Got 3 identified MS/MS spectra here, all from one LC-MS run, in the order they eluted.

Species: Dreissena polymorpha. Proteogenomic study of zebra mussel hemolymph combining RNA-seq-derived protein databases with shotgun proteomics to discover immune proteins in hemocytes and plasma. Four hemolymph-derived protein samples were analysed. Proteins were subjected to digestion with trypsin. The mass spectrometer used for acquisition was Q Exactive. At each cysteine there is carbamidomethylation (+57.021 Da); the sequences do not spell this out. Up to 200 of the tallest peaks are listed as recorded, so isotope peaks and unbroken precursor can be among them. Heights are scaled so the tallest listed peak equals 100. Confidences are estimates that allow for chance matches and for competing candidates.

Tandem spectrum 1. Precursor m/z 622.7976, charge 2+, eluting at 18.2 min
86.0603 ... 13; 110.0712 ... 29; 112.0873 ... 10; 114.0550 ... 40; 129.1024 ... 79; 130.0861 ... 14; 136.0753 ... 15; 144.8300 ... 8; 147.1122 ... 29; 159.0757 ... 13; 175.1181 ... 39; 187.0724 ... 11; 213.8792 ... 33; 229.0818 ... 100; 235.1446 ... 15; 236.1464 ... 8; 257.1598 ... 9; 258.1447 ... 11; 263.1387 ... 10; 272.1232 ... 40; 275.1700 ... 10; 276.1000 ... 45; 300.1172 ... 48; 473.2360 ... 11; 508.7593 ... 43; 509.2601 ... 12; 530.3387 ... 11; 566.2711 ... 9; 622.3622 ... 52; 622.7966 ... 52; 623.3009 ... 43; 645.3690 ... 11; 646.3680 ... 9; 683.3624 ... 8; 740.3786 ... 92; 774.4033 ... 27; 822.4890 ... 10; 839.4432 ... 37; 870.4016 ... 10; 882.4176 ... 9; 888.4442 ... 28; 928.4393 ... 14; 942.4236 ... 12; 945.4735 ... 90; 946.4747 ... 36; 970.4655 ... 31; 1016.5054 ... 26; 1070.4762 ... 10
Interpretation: (+42.01)-ADAGNEDRVQK
Certainty: 99%
Chemical formula: C49H81N17O21
Bond coverage: 9 of 10
Protein: PCI domain-containing protein (DPMN_026575, A0A9D4LRE2)
Precursor neutral mass: 1243.581 Da
Residues the ladder does not order: R8-V9
Labelled peaks: a1 (86.06), R-NH3 immonium (112.09), b1 (114.06), y1-H2O (129.10), y1-NH3 (130.09), y1 (147.11), internal-DA-CO (159.08), internal-DA (187.07), b2 (229.08), y2-H2O (257.16), y2-NH3 (258.14), a3 (272.12), y2 (275.17), b3 (300.12), y8^2+ (473.24), y9^2+ (508.76), y9^2+ iso1 (509.26), y4 (530.34), y10^2+ (566.27), p^2+ (622.80), p^2+ iso1 (623.30), y5 (645.37), y5 iso1 (646.37), y6 (774.40), y7 (888.44), y8-NH3 (928.44), y8 (945.47), y8 iso1 (946.47), y9 (1016.51)

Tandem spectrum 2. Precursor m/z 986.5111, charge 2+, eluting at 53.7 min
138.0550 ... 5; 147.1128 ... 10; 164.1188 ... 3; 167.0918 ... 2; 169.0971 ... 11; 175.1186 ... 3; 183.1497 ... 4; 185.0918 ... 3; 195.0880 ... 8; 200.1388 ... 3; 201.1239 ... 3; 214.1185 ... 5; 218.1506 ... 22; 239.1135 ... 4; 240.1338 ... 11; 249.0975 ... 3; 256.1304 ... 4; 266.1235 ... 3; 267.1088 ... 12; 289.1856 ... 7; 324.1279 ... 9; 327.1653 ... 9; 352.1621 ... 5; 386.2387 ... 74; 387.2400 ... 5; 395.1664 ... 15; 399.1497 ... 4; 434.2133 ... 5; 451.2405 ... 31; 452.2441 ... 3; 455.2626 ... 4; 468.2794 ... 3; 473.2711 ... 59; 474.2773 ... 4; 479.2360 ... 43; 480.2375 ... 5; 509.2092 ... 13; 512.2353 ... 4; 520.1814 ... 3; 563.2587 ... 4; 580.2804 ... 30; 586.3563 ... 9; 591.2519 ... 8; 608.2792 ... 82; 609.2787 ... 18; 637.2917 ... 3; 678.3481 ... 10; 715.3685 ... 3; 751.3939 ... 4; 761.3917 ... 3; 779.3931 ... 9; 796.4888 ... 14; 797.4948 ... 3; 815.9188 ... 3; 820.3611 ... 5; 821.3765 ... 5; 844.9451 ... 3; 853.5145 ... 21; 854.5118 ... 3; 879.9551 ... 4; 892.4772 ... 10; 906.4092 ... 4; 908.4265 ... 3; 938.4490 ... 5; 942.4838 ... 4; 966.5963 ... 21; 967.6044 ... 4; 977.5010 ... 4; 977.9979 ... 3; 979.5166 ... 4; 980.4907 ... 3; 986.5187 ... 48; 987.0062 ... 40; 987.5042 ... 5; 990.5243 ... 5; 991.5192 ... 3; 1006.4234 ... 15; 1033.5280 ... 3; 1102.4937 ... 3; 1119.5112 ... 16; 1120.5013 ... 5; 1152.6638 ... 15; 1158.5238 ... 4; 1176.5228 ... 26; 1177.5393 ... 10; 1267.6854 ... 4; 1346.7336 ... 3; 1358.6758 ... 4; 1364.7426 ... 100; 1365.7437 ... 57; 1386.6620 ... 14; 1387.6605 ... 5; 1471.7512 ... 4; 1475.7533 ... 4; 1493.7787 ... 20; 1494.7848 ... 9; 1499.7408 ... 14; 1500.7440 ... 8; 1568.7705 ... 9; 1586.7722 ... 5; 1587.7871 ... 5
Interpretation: VNAGHEPDADLGPLISPAAK
Certainty: 99%
Chemical formula: C86H138N24O29
Bond coverage: 16 of 19
Protein: methylmalonate-semialdehyde dehydrogenase (CoA acylating) (DPMN_094828, A0A9D4L5R8)
Precursor neutral mass: 1971.008 Da
Residues the ladder does not order: V1-N2, A3-G4, A9-D10
Labelled peaks: y1 (147.11), internal-GH-CO (167.09), internal-PA (169.10), internal-SP (185.09), internal-GH (195.09), y2-H2O (200.14), y2-NH3 (201.12), b2 (214.12), y2 (218.15), internal-HE-CO (239.11), internal-PAA (240.13), internal-HE-H2O (249.10), internal-SPA (256.13), internal-AGH (266.12), internal-HE (267.11), y3 (289.19), internal-GHE (324.13), internal-SPAA (327.17), y4 (386.24), y4 iso1 (387.24), internal-AGHE (395.17), internal-PDAD (399.15), a5 (451.24), a5 iso1 (452.24), y5-H2O (455.26), y5 (473.27), y5 iso1 (474.28), b5 (479.24), b5 iso1 (480.24), internal-PDADL (512.24), a6 (580.28), y6 (586.36), b6-NH3 (591.25), b6 (608.28), b6 iso1 (609.28), b13^2+ (637.29), y8 (796.49), y8 iso1 (797.49), y16^2+ (815.92), b8 (820.36), y9 (853.51), y9 iso1 (854.51), y18^2+ (879.96), y10 (966.60), y10 iso1 (967.60), p-H2O^2+ (977.50), p-H2O^2+ iso1 (978.00), b10 (1006.42), b11-NH3 (1102.49), b11 (1119.51), y12 (1152.66), b12-H2O (1158.52), b12 (1176.52), y13 (1267.69), y14-H2O (1346.73), a14 (1358.68), y14 (1364.74), y14 iso1 (1365.74), b14 (1386.66), b14 iso1 (1387.66), a15 (1471.75), y15-H2O (1475.75), y15 (1493.78), y15 iso1 (1494.78), b15 (1499.74), b15 iso1 (1500.74), b16-H2O (1568.77), b16 (1586.77), b16 iso1 (1587.79)

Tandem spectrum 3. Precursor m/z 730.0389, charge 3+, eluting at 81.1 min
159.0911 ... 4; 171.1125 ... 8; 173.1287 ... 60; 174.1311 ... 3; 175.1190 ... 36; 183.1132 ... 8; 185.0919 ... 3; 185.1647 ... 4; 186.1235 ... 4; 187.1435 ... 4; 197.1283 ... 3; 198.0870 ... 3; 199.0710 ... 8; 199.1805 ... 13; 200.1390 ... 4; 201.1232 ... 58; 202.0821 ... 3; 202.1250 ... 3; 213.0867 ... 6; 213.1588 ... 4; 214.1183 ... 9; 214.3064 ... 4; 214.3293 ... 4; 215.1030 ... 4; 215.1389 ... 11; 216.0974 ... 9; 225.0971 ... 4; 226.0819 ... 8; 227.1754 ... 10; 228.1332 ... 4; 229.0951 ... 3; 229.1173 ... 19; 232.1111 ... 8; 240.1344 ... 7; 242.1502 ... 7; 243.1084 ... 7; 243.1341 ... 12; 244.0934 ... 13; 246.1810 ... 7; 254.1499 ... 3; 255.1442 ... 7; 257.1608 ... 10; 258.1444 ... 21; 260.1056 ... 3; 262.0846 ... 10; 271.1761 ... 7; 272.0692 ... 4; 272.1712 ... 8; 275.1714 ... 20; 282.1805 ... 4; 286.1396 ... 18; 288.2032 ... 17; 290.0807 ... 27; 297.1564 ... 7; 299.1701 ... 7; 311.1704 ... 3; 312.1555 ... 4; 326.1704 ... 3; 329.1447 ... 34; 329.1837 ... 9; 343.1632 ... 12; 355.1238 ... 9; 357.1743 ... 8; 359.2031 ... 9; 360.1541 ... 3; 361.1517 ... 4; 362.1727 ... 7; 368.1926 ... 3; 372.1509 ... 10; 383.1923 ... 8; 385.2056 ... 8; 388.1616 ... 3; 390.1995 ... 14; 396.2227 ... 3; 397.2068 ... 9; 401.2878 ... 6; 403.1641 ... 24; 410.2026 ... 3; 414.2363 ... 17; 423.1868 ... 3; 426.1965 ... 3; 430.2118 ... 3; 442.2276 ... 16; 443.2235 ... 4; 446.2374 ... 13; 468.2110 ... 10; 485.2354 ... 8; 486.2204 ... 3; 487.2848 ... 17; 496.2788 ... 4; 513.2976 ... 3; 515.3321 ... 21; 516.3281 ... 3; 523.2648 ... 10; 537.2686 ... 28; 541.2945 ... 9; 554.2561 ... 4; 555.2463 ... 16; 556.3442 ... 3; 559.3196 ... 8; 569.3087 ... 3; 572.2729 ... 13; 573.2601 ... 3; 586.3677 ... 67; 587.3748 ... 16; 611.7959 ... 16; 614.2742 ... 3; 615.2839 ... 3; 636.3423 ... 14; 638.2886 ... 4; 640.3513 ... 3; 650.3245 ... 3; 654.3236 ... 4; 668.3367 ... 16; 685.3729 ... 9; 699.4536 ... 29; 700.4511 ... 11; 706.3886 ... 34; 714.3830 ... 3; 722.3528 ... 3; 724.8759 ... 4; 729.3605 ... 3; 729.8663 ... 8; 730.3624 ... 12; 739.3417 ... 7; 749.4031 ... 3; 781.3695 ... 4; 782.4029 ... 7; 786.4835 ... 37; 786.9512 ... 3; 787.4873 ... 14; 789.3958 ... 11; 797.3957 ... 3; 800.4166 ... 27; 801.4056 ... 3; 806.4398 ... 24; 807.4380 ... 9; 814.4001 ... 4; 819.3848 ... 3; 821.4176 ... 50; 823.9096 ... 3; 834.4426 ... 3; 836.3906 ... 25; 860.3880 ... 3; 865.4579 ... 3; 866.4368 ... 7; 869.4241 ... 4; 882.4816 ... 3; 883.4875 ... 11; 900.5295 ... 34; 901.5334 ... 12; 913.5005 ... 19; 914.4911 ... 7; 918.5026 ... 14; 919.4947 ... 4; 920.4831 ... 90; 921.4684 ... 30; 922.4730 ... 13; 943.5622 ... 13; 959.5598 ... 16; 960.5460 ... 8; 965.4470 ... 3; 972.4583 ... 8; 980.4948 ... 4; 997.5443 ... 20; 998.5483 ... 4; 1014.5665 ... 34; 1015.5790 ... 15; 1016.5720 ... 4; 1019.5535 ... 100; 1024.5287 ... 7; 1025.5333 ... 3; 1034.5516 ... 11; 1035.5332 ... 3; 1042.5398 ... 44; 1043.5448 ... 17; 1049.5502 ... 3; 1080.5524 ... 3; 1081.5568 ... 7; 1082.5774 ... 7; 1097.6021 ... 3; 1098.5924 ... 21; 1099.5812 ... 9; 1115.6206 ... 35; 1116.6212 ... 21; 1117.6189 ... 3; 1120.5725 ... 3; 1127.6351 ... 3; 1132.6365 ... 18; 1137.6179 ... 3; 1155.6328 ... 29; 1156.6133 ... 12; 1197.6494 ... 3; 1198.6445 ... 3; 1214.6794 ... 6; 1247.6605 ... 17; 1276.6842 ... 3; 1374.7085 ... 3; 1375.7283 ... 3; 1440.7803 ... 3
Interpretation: SIQNELECVTNNSLANIIR
Certainty: 99%
Chemical formula: C90H154N28O33S
Bond coverage: 16 of 18
Protein: Wiskott-Aldrich syndrome protein family member (DPMN_050697, A0A9D4HNB3)
Precursor neutral mass: 2187.095 Da
Residues the ladder does not order: S1-I2, L6-E7
Labelled peaks: a2 (173.13), a2 iso1 (174.13), y1 (175.12), b2-H2O (183.11), b2 (201.12), b2 iso1 (202.13), y2-NH3 (271.18), y2 (288.20), internal-LAN (299.17), b3-H2O (311.17), b3-NH3 (312.16), b3 (329.18), internal-CVT (361.15), internal-QNE (372.15), y3 (401.29), internal-LEC (403.16), b4-NH3 (426.20), b4 (443.22), internal-IQNE (485.24), internal-NELE (486.22), y4 (515.33), b5-H2O (554.26), b5-NH3 (555.25), b5 (572.27), y5 (586.37), y5 iso1 (587.37), y6 (699.45), y6 iso1 (700.45), y7 (786.48), y7 iso1 (787.49), y14-NH3^2+ (800.42), b7 (814.40), y8 (900.53), y8 iso1 (901.53), y16-H2O^2+ (921.47), y9-NH3 (997.54), y9-NH3 iso1 (998.55), y9 (1014.57), y9 iso1 (1015.58), y18-NH3^2+ (1042.54), y10-H2O (1097.60), y10-NH3 (1098.59), y10 (1115.62), y10 iso1 (1116.62), y10 iso2 (1117.62), y11-NH3 (1197.65), y11-NH3 iso1 (1198.64), y11 (1214.68), y12 (1374.71)
Likely interfering peptide: KLGGTVEDIELIDGLVFDQK/3 at m/z 730.39, with y2 (275.17), y3 (390.20), y4 (537.27), b6 (556.34), y7 (806.44), b9 (913.50), y9 (1034.55), b11 (1155.63), y11 (1276.68)